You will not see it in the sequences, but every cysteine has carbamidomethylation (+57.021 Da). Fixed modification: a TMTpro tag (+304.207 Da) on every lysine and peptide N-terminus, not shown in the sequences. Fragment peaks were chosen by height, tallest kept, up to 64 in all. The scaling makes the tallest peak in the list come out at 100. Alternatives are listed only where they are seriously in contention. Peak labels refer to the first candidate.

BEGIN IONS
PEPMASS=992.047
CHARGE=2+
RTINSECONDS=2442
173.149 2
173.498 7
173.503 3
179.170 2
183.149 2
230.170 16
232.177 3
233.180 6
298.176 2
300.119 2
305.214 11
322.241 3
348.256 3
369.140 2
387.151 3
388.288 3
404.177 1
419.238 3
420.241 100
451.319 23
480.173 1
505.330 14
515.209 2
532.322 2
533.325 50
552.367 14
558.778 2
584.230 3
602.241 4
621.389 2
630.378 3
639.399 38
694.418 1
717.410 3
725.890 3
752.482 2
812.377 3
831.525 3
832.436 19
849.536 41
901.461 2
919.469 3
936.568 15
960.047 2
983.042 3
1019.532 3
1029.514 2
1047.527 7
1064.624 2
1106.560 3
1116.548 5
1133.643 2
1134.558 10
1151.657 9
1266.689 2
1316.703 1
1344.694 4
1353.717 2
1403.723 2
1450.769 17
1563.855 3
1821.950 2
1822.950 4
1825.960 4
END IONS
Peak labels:
451.319,y(1)+
552.367,y(2)+
639.399,y(3)+
752.482,y(4)+
849.536,y(5)+
936.568,y(6)+
1064.624,y(7)+
1151.657,y(8)+
1266.689,y(9)+
1353.717,y(10)+
1450.769,y(11)+
725.890,y(11)++
1563.855,y(12)+
420.241,b(1)+
533.325,b(2)+
630.378,b(3)+
717.410,b(4)+
832.436,b(5)+
919.469,b(6)+
1047.527,b(7)+
1134.558,b(8)+
1344.694,b(10)+
621.389,y(3)-H2O+
831.525,y(5)-H2O+
1133.643,y(8)-H2O+
901.461,b(6)-H2O+
1029.514,b(7)-H2O+
1116.548,b(8)-H2O+
505.330,a(2)+
1019.532,a(7)+
1106.560,a(8)+
1316.703,a(10)+
983.042,p-H2O++
298.176,int IPS
300.119,int PSD
387.151,int PSDS
515.209,int PSDSQ
602.241,int PSDSQS
305.214,intact tag
Putative peptide: DIPSDSQSPISTK - secure, 99%
Mods: only the fixed ones | Calculated mass: 1982.0817 Da | Explained intensity: 84% | Backbone bonds with an ion: 12 of 12 | Protein's organism: Rattus norvegicus | Measured neutral mass: 1982.079 Da | Order not shown by the fragments: none

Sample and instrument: Sample organism: Rattus norvegicus. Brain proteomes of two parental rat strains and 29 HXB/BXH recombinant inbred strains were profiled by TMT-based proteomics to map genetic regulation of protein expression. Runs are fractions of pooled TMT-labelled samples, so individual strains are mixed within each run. Sample conditions: material: whole brain. Proteolytic enzyme: trypsin. Spectra were acquired by HCD fragmentation; the instrument was Orbitrap Fusion.